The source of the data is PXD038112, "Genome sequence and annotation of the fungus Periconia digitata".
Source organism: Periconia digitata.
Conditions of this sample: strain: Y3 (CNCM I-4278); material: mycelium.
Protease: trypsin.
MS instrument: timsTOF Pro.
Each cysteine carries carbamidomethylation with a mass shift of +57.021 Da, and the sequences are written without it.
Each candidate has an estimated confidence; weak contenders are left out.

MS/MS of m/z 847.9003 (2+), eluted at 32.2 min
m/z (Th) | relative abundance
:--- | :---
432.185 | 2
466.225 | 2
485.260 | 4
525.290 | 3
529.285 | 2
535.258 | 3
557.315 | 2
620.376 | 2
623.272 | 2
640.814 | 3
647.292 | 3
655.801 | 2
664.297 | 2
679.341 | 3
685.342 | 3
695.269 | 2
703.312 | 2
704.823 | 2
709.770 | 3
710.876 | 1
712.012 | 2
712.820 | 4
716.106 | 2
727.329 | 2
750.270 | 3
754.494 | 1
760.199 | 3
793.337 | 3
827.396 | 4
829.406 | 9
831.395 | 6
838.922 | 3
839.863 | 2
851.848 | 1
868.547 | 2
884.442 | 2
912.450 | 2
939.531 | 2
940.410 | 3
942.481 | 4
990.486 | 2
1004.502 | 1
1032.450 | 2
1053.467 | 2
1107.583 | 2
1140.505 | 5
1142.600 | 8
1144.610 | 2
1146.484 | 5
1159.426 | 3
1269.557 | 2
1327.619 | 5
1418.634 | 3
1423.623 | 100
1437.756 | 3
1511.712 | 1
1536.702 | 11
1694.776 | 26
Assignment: TGLPGESIFEEEQMK [0.99]
Chemical formula: C73H115N17O27S
Calculated monoisotopic mass: 1693.7869 Da
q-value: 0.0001
Protein match: Uncharacterized protein (PDIGIT_LOCUS12496, A0A9W4UNR6)
Location: 596-610
Order not fixed by the main ion series: T1-G2, P4-G5, E12-K15
Annotation:
y4: 535.258
y5: 664.297
y6: 793.337
y7: 940.410
y8: 1053.467
y9: 1140.505
y10: 1269.557
y12: 1423.623
y13: 1536.702
y12-H2O 2+: 703.312
b9-H2O: 884.442
precursor: 1694.776